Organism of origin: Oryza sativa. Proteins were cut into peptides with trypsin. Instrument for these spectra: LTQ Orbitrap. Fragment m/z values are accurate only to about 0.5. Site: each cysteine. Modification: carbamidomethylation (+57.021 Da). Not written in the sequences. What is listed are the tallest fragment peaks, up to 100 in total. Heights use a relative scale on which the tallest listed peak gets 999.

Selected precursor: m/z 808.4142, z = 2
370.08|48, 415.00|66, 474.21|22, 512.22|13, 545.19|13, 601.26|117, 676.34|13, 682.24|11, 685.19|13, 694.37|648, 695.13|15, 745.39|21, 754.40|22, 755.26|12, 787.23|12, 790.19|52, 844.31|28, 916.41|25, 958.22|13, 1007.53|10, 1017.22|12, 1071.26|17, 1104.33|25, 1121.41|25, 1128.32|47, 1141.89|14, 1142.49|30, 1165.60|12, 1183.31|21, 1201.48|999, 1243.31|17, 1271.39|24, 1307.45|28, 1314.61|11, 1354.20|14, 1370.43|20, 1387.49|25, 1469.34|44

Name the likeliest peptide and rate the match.
1. DIWPSTEEIAEVVK (99%)

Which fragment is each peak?
mz,ion
474.21,y4
545.19,y5
916.41,y8
1104.33,y10
1201.48,y11
601.26,y11^2+
1387.49,y12
694.37,y12^2+
415.00,b3
958.22,b8
1142.49,b10
1271.39,b11
1469.34,b13
1183.31,y11-18

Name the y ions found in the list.
y4, y5, y8, y10, y11 and y12.